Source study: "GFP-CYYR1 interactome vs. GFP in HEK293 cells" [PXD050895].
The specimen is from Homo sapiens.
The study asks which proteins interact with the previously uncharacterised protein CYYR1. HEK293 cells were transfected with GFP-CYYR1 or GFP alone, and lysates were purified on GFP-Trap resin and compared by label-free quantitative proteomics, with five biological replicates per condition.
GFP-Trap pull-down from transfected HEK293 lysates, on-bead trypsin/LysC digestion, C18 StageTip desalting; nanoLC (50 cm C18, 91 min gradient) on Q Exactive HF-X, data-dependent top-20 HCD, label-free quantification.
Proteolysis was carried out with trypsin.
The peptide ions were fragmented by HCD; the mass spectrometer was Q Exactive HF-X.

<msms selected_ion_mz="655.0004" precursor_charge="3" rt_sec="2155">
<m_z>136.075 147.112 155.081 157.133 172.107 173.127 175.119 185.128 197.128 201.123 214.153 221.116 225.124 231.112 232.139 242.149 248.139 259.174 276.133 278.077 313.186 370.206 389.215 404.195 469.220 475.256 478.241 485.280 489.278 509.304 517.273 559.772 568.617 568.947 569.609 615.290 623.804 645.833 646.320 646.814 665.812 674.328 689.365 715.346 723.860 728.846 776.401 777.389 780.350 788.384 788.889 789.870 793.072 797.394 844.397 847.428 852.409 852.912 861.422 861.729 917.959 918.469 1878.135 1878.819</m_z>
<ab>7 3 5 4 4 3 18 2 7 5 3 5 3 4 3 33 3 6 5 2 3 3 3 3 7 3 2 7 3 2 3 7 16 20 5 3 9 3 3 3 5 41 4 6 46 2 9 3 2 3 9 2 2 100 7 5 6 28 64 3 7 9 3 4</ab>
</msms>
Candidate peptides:
#1 GAIQFVTQYQHSSGQRR - 0.99
Chemical formula: C84H131N29O26 | Calculated monoisotopic mass: 1961.9820 Da | Explained intensity: 73% | Source protein: Protein transport protein Sec23A (SEC23A, Q15436) | Organism: Homo sapiens | Neutral mass: 1961.979 Da
Labelled peaks: 797.39 y(13)^2, 861.42 y(14)^2, 723.86 y(12)^2, 674.33 y(11)^2, 242.15 b(3), 852.91 y(14)-NH3^2, 175.12 y(1), 918.47 y(15)^2 iso1, 623.80 y(10)^2, 788.89 y(13)-NH3^2, 559.77 y(9)^2, 136.08 immonium Y, 917.96 y(15)^2, 852.41 y(14)-H2O^2, 715.35 b(13)-H2O^2, 276.13 internal QF, 665.81 y(11)-NH3^2, 201.12 internal VT, 157.13 internal AI-CO, 248.14 internal QF-CO, 389.22 internal IQF, 370.21 b(4), 173.13 internal VT-CO, 615.29 y(10)-NH3^2, 313.19 internal AIQ, 788.38 y(13)-H2O^2, 214.15 a(3), 517.27 b(5), 489.28 a(5), 185.13 internal AI, 478.24 y(8)^2